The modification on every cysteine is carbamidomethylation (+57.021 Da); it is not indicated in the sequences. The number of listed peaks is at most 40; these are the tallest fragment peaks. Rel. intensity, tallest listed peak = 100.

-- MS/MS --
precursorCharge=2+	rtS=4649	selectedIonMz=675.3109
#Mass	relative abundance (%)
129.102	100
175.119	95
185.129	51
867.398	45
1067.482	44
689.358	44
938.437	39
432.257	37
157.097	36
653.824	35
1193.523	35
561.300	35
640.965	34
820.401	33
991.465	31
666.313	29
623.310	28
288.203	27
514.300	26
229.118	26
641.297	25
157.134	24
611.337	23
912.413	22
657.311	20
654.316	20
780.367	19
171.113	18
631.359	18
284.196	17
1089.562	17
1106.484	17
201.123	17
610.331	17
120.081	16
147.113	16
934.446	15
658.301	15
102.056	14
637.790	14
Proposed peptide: GVSDGNMQEGSLR, firm, 99%
PTMs: none; Theoretical neutral mass: 1348.6041 Da; Precursor error: +2.3 ppm; Bonds covered: 10 of 12; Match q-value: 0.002
Annotation: 129.10 a(2), 175.12 y(1), 689.36 y(6), 432.26 y(4), 157.10 b(2), 1193.52 y(11), 561.30 y(5), 820.40 y(7), 991.47 y(9), 288.20 y(2), 1106.48 y(10), 201.12 internal-SL, 934.45 y(8), 102.06 imm. E, 637.79 y(12)-H2O^2

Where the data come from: The sample: organism: Synechococcus; treatment: cyanophage infection. Peptides were generated by digestion with trypsin. The mass spectrometer used was Q Exactive, with HCD as the fragmentation method.